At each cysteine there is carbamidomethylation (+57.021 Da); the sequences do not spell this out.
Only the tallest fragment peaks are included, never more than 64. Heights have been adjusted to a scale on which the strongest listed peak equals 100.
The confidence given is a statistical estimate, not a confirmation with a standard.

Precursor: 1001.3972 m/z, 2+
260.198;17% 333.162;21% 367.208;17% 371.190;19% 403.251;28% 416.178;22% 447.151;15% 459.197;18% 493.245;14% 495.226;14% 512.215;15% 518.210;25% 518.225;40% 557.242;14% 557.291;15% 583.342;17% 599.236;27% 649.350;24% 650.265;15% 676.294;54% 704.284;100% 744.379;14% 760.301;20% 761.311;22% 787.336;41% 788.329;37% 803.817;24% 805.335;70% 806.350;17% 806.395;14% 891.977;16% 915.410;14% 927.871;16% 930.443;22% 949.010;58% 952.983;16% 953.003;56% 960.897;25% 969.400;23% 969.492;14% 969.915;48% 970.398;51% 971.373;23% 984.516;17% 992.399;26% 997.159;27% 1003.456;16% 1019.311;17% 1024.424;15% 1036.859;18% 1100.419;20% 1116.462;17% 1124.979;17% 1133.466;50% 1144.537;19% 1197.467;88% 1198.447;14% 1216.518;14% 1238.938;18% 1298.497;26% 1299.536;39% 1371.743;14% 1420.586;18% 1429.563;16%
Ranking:
  SPFADGETPEM(+15.99)CM(+15.99)DNIR | probable, 90%
Modified residues: oxidation on M11 and oxidation on M13
Molecular formula: C80H124N22O32S3
Calculated mass: 2000.7914 Da
Bonds covered: 5 of 16
Protein: Protein EVI2B (Evi2b, Q8VD58)
Organism: Mus musculus
What each peak is: b_5 (518.225) | b_6-H2O (557.242) | y_9^2 (599.236) | a_7 (676.294) | b_7 (704.284) | b_8-H2O (787.336) | b_8 (805.335) | p-CH4SO^2 (969.400) | y_7 (971.373) | p-H2O^2 (992.399) | y_8 (1100.419) | y_9-CH4SO (1133.466) | y_9 (1197.467) | y_10 (1298.497) | y_12-CH4SO (1420.586)

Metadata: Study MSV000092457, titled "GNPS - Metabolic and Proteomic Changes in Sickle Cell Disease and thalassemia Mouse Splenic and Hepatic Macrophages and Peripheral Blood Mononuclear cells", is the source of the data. This sample is of Mus musculus origin. Sample conditions: material: spleen macrophages; health: beta-thalassemia; genotype: Hbbth3/+ (heterozygous beta1/beta2 globin deletion). Protein digestion was performed with trypsin. Instrument of acquisition: timsTOF Pro 2.